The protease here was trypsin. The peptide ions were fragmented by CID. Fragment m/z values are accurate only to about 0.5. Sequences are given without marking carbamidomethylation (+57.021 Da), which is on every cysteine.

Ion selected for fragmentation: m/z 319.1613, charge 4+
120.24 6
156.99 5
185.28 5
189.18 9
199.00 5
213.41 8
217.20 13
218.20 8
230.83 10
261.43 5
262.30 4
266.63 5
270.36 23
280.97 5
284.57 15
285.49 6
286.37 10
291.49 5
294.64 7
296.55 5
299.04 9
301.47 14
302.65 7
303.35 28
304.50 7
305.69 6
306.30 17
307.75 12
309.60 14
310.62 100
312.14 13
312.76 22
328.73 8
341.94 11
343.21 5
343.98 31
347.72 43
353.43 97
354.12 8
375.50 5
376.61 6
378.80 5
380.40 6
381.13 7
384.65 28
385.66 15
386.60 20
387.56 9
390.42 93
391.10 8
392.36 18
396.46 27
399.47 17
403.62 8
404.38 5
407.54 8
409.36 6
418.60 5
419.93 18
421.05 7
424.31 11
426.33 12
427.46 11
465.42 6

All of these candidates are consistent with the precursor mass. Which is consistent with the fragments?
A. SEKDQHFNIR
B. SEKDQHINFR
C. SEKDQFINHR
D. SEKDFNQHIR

C

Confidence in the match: very strong
Explained peaks:
| m/z | ion |
|---|---|
| 120.24 | imm. F |
| 189.18 | a2 |
| 217.20 | b2 |
| 230.83 | b4²⁺ |
| 310.62 | y7³⁺ |
| 312.14 | y2 |
| 343.98 | y5²⁺ |
| 353.43 | y8³⁺ |
| 426.33 | y3 |